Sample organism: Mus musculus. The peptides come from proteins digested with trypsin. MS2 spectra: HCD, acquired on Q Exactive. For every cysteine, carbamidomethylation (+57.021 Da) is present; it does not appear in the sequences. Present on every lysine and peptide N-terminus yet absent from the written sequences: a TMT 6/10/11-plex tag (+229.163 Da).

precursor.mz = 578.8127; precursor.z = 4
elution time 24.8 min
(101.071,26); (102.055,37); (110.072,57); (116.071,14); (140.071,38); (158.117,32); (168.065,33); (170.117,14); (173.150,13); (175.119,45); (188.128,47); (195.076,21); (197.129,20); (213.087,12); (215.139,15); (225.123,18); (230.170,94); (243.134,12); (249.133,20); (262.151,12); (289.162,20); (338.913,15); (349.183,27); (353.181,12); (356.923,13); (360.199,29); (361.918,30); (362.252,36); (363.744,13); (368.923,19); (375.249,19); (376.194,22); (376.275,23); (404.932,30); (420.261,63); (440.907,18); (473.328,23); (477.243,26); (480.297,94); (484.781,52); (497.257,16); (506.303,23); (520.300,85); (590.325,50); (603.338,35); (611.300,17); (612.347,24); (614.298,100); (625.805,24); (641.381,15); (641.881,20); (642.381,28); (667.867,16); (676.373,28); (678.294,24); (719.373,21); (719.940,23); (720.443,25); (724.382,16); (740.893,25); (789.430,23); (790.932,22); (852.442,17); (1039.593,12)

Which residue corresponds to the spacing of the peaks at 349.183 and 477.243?
The gap equals 128.060 and corresponds to glutamine (Q), which has a residue mass of 128.059.

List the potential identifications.
- HKDEAPSQELELQSSR	very high

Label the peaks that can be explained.
Imm-Q = 101.07, Imm-E = 102.06, Imm-H = 110.07, y1 = 175.12, cleaved tag = 230.17, y2 = 262.15, y3 = 349.18, b3²⁺ = 420.26, y4 = 477.24, b4²⁺ = 484.78, b5²⁺ = 520.30, y5 = 590.33, b7-H2O²⁺ = 603.34, b7²⁺ = 612.35, b8²⁺ = 676.37, y6 = 719.37, b9²⁺ = 740.89, b5 = 1039.59

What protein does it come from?
Supervillin (Svil, Q8K4L3), residues 523 to 538.

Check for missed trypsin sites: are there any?
After K2; 1 in total.